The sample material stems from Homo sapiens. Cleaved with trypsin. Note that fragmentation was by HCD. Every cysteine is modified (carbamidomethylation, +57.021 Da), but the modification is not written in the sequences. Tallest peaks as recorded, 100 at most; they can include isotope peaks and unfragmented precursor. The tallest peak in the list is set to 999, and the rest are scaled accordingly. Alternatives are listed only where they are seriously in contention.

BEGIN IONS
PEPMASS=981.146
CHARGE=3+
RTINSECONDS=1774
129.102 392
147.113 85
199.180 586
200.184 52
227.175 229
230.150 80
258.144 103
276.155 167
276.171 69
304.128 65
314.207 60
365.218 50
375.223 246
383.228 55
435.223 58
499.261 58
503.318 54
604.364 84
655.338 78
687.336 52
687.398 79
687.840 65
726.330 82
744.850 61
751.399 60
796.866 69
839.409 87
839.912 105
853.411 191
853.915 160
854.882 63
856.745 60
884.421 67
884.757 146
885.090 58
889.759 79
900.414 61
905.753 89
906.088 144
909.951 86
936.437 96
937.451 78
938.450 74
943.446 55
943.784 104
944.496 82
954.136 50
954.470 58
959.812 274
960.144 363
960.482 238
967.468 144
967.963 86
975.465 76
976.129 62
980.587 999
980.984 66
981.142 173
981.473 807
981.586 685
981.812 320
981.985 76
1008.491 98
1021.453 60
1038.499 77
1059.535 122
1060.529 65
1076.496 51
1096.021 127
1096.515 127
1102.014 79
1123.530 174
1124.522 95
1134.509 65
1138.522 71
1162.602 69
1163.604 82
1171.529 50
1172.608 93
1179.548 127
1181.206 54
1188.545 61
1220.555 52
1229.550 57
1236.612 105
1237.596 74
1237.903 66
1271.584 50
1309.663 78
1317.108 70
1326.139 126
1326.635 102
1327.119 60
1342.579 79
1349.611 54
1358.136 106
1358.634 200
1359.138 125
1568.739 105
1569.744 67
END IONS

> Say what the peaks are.
147.113 = y1 +K | 276.155 = y2 +E | 375.223 = y3 +V | 503.318 = y4 +K | 604.364 = y5 +T | 751.399 = y6 +M[Oxidation] | 1008.491 = y9 +AAD | 1123.530 = y10 +D | 1236.612 = y11 +L | 687.336 = y12²⁺ +H | 744.850 = y13²⁺ +D | 1076.496 = y18²⁺ | 1358.136 = y23²⁺ | 905.753 = y23³⁺ | 943.446 = y24³⁺ +I | 227.175 = b2 +II | 314.207 = b3 +S | 1162.602 = b10 | 1568.739 = b13 +QYD | 853.411 = b14²⁺ +H | 909.951 = b15²⁺ +L | 967.468 = b16²⁺ +D | 1038.499 = b18²⁺ +AA | 1096.021 = b19²⁺ +D | 129.102 = y1-H2O | 258.144 = y2-H2O | 687.398 = y6-CH4SO | 944.496 = y9-CH4SO | 1059.535 = y10-CH4SO | 1172.608 = y11-CH4SO | 655.338 = y12-CH4SO²⁺ | 1188.545 = y20-H2O²⁺ | 1349.611 = y23-NH3²⁺ | 383.228 = b4-H2O | 199.180 = a2 | 959.812 = prec-CH4SO³⁺ | 975.465 = prec-NH3³⁺ | 981.142 = prec³⁺ | 230.150 = TK internal | 276.171 = FK internal | 435.223 = ISSF internal | 200.184 = a2 iso1 | 687.840 = y12²⁺ iso1 | 853.915 = b14²⁺ iso1 | 906.088 = y23³⁺ iso1 | 943.784 = y24³⁺ iso1 | 960.144 = prec-CH4SO³⁺ iso1 | 960.482 = prec-CH4SO³⁺ iso2 | 967.963 = b16²⁺ iso1 | 1060.529 = y10-CH4SO iso1 | 1096.515 = b19²⁺ iso1 | 1163.604 = b10 iso1 | 1358.634 = y23²⁺ iso1 | 1359.138 = y23²⁺ iso2 | 1569.744 = b13 iso1

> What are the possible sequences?
IISSFKNKEDQYDHLDAADM[Oxidation]TKVEK - 0.99